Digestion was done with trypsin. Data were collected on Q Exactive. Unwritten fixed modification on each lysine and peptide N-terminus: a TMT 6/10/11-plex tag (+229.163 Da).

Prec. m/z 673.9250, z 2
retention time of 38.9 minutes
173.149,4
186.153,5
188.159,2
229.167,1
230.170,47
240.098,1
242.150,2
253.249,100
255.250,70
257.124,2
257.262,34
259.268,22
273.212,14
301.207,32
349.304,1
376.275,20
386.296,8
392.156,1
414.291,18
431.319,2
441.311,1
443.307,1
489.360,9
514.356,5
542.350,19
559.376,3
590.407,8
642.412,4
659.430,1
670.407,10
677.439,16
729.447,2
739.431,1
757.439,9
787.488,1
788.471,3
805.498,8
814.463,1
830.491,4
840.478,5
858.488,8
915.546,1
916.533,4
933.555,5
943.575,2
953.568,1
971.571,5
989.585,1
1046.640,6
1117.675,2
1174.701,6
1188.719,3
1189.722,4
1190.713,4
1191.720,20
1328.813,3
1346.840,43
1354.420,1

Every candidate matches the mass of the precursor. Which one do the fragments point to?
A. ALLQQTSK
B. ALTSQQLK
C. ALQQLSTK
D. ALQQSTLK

Answer: D

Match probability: 99%
Fragment ions: 230.170 = cleaved tag | 273.212 = a1 | 301.207 = b1 | 376.275 = y1 | 386.296 = a2 | 414.291 = b2 | 489.360 = y2 | 514.356 = a3 | 542.350 = b3 | 590.407 = y3 | 642.412 = a4 | 659.430 = y4-H2O | 670.407 = b4 | 677.439 = y4 | 729.447 = a5 | 739.431 = b5-H2O | 757.439 = b5 | 787.488 = y5-H2O | 788.471 = y5-NH3 | 805.498 = y5 | 830.491 = a6 | 840.478 = b6-H2O | 858.488 = b6 | 915.546 = y6-H2O | 916.533 = y6-NH3 | 933.555 = y6 | 943.575 = a7 | 953.568 = b7-H2O | 971.571 = b7 | 1046.640 = y7 | 1346.840 = precursor